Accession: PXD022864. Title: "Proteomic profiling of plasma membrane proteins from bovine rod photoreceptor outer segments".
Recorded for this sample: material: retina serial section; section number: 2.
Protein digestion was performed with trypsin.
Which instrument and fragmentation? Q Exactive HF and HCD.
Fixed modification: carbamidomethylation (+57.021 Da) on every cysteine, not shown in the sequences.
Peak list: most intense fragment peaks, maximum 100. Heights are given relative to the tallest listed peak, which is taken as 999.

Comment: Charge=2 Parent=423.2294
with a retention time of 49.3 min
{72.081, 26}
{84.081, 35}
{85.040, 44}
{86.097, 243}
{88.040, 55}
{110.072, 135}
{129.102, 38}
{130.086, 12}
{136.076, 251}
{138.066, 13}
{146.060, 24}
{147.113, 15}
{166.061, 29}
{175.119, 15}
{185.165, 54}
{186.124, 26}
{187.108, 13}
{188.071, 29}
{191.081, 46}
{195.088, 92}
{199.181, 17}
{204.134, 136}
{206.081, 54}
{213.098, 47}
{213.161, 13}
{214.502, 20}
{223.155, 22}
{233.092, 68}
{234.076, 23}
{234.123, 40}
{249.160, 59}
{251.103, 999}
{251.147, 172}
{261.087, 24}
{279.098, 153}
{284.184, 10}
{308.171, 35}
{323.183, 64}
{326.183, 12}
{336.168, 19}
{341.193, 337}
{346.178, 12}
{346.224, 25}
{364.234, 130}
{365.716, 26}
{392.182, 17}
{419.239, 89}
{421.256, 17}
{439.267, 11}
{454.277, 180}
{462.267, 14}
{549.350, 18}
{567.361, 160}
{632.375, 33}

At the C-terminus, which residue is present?
It is lysine (K).

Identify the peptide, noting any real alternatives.
#1 DYILHGK (very strong)

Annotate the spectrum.
147.113 [y1 +K] | 204.134 [y2 +G] | 341.193 [y3 +H] | 454.277 [y4 +L] | 567.361 [y5 +I] | 284.184 [y5^2] | 365.716 [y6^2 +Y] | 279.098 [b2 +DY] | 392.182 [b3 +I] | 129.102 [y1-18] | 130.086 [y1-17] | 186.124 [y2-18] | 187.108 [y2-17] | 323.183 [y3-18] | 261.087 [b2-18] | 88.040 [a1] | 251.103 [a2] | 195.088 [internal-HG] | 308.171 [internal-LHG] | 364.234 [internal-ILH] | 421.256 [internal-ILHG] | 84.081 [immonium K-17] | 86.097 [immonium L/I] | 110.072 [immonium H] | 136.076 [immonium Y]

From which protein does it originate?
Rod cGMP-specific 3',5'-cyclic phosphodiesterase subunit alpha (PDE6A, P11541, Bos taurus), residues 320 to 326; it is shared, with other genes numbering 5.

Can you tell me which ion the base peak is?
The peak at m/z 251.103 is assigned to a2, which represents the first 2 residues (DY), charge 1+, minus CO.

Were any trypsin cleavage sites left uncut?
Count: 0.